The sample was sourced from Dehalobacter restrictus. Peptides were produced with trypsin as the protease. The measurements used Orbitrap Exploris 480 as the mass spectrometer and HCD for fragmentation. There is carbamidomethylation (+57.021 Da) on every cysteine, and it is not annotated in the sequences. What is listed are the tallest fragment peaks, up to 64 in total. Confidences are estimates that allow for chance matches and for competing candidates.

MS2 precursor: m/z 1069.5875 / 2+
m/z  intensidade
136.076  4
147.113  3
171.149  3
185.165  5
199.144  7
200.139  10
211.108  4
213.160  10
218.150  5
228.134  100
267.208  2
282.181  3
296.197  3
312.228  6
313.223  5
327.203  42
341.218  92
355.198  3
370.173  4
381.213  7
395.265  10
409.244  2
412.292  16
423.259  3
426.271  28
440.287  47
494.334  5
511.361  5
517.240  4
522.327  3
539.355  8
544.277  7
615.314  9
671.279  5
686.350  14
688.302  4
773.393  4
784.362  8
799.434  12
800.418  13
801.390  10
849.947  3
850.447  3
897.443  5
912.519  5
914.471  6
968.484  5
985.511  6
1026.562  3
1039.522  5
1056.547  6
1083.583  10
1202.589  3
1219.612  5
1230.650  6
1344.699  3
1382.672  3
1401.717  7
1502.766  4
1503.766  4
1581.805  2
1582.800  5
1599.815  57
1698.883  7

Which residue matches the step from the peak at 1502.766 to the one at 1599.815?
Taking the difference yields 97.049, in agreement with proline (P), residue mass 97.053.

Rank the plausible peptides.
INIVVPTGNFGNILAAYYAK, very high, 99%

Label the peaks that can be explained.
147.113: y1, 218.150: y2, 381.213: y3, 544.277: y4, 615.314: y5, 686.350: y6, 799.434: y7, 912.519: y8, 1026.562: y9, 1083.583: y10, 1230.650: y11, 1344.699: y12, 1401.717: y13, 1502.766: y14, 1599.815: y15, 800.418: y15++, 1698.883: y16, 849.947: y16++, 228.134: b2, 341.218: b3, 440.287: b4, 539.355: b5, 1581.805: y15-H2O, 1582.800: y15-NH3, 211.108: b2-NH3, 423.259: b4-NH3, 522.327: b5-NH3, 200.139: a2, 313.223: a3, 412.292: a4, 511.361: a5, 171.149: int VV-CO, 185.165: int IV-CO, 199.144: int VV, 213.160: int IV, 296.197: int VVP, 312.228: int IVV, 327.203: int NIV, 355.198: int VPTG, 370.173: int PTGN, 426.271: int NIVV, 517.240: int PTGNF, 136.076: immonium Y, 850.447: y16++ isotope, 1503.766: y14 isotope

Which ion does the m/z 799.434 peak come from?
At m/z 799.434 the ion is y7, which denotes the last 7 residues (LAAYYAK), charge 1+.

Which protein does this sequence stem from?
Threonine synthase (GQ588_06535, A0A857DGA2), residues 255 to 274.

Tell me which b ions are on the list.
b2, b3, b4 and b5.

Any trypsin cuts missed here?
None.